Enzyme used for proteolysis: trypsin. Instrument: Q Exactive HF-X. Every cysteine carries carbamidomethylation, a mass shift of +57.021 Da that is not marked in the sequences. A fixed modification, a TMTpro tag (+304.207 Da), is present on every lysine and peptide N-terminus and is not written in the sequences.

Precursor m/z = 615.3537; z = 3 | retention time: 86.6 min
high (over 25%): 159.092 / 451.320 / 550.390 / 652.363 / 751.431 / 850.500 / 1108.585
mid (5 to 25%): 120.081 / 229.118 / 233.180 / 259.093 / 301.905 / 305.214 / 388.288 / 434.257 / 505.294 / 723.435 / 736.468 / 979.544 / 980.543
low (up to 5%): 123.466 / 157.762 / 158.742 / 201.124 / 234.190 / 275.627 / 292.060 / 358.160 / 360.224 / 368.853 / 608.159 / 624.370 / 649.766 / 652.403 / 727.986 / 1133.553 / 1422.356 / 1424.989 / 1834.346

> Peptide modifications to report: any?
No modification to report.

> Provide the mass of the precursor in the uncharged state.
1843.039 Da, the result of (m/z minus 1.00728) times 3.

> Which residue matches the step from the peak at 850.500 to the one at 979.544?
The separation is 129.044, consistent with glutamate (E) at residue mass 129.043.

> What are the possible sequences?
EAFVVEEWVK - firm, 99%

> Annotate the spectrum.
b4	751.43
y1	451.32
b3	652.36
y2	550.39
W immonium	159.09
b5	850.50
b7	1108.59
b2	505.29
y3	736.47
b6 isotope	980.54
int VE	229.12
b1	434.26
b6	979.54
a4	723.44
int EE	259.09
F immonium	120.08
cleaved tag	305.21
a3	624.37
int VE-CO	201.12
int VEE	358.16
y3-NH3^2+	360.22